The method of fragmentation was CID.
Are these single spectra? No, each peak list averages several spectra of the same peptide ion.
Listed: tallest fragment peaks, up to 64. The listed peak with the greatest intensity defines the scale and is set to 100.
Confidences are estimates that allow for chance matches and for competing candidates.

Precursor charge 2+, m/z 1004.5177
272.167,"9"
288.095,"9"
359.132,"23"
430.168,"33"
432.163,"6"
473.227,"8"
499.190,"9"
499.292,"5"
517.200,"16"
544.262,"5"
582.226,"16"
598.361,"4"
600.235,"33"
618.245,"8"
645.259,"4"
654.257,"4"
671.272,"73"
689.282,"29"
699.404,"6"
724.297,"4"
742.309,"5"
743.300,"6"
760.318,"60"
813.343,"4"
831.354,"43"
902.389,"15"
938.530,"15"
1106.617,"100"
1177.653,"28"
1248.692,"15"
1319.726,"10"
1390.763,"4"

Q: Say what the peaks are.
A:
* 272.167 = y2
* 288.095 = b2
* 359.132 = b3
* 430.168 = b4
* 499.190 = b5-H2O
* 499.292 = y4
* 517.200 = b5
* 598.361 = y5
* 600.235 = b6-H2O
* 618.245 = b6
* 671.272 = b7-H2O
* 689.282 = b7
* 699.404 = y6
* 742.309 = b8-H2O
* 743.300 = b8-NH3
* 760.318 = b8
* 813.343 = b9-H2O
* 831.354 = b9
* 902.389 = b10
* 938.530 = y9
* 1106.617 = y11
* 1177.653 = y12
* 1248.692 = y13
* 1319.726 = y14
* 1390.763 = y15

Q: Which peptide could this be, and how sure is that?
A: [+42.0106]-MNAASTAAAAPAPAATVQVPR 99%

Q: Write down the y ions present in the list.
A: y2, y4, y5, y6, y9, y11, y12, y13, y14 and y15.

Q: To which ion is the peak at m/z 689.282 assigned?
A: The peak at m/z 689.282 belongs to b7, i.e. the first 7 residues (MNAASTA), charge 1+.

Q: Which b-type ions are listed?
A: b2, b3, b4, b5, b6, b7, b8, b9 and b10.

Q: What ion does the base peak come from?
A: The ion at m/z 1106.617 is y11, corresponding to the last 11 residues (PAPAATVQVPR), charge 1+.